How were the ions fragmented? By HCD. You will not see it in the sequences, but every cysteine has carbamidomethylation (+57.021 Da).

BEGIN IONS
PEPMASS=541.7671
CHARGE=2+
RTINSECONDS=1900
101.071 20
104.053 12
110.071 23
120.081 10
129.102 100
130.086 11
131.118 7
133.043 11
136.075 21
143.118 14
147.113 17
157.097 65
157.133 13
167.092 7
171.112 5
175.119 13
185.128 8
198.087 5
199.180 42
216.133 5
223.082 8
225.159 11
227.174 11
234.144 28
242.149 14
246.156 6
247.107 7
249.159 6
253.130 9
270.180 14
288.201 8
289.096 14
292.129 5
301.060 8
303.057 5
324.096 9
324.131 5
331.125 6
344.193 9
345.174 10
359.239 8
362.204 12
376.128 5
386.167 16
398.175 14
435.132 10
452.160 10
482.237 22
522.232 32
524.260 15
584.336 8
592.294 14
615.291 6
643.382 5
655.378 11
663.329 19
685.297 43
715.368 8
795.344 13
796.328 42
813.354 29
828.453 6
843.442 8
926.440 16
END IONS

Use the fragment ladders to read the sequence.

The precursor at m/z 541.7671, charge 2+, has a neutral mass of 1081.520 Da.

y series | from C-terminus | start H2O + H+ (19.018):
y1 147.113: +128.095 = K
y2 234.144: +87.031 = S
y3 362.204: +128.060 = Q
y4 522.232: +160.028 = C(+57.02)
y5 685.297: +163.065 = Y
y6 813.354: +128.057 = Q
y7 926.440: +113.086 = L/I
From the final y ion to the full peptide (MH+): 156.09 = maybe R, or G + V; order not shown

b ions: N-terminus first, starting mass one proton (1.007):
b? 157.097: +156.090 = maybe R, or G + V; order not shown
b? 270.180: +113.083 = L/I

That gives [gap 156.090]LQYCQSK; these steps do not settle the rest. Leu and Ile weigh the same, so both are written L.

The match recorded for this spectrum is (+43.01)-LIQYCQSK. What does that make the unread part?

156.090: (+43.01)-L, 156.090 by calculation
Its calculated mass is 1081.523 Da, and the precursor gives 1081.520.

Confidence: 99%
Labelled peaks: 101.071: Q immonium, 129.102: a1+, 130.086: y1-NH3+, 133.043: C(cam) immonium, 136.075: Y immonium, 147.113: y1+, 157.097: b1+, 216.133: y2-H2O+, 234.144: y2+, 242.149: internal IQ, 270.180: b2+, 289.096: internal CQ, 292.129: internal QY, 344.193: y3-H2O+, 345.174: y3-NH3+, 362.204: y3+, 376.128: internal CQS, 398.175: y6-H2O++, 452.160: internal QYC, 522.232: y4+, 685.297: y5+, 795.344: y6-H2O+, 796.328: y6-NH3+, 813.354: y6+, 926.440: y7+